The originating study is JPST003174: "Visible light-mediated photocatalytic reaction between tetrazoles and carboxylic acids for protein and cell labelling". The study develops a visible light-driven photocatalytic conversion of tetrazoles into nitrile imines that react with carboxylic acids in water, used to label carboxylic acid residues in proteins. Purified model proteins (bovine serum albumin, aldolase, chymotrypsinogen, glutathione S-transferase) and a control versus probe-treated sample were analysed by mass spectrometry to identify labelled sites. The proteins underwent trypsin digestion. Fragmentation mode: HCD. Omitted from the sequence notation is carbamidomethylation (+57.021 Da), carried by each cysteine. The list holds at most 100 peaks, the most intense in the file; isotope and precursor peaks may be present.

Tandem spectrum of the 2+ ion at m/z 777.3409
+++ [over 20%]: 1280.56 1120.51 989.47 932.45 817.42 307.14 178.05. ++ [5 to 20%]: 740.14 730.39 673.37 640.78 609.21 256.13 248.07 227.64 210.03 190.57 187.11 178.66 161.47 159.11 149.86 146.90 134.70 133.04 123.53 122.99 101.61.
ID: VSSCMGDSGGPLVCK 99%
Modifications: only the fixed ones; Precursor error: -0.7 ppm; Explained intensity: 72%; Cleavage: one end was not made by the enzyme
Fragment annotation:
| m/z | ion |
|---|---|
| 133.04 | imm(C(cam)) |
| 159.11 | a2 |
| 187.11 | b2 |
| 248.07 | internal-SC |
| 256.13 | b3-H2O |
| 307.14 | y2 |
| 640.78 | y12++ |
| 673.37 | y6 |
| 730.39 | y7 |
| 817.42 | y8 |
| 932.45 | y9 |
| 989.47 | y10 |
| 1120.51 | y11 |
| 1280.56 | y12 |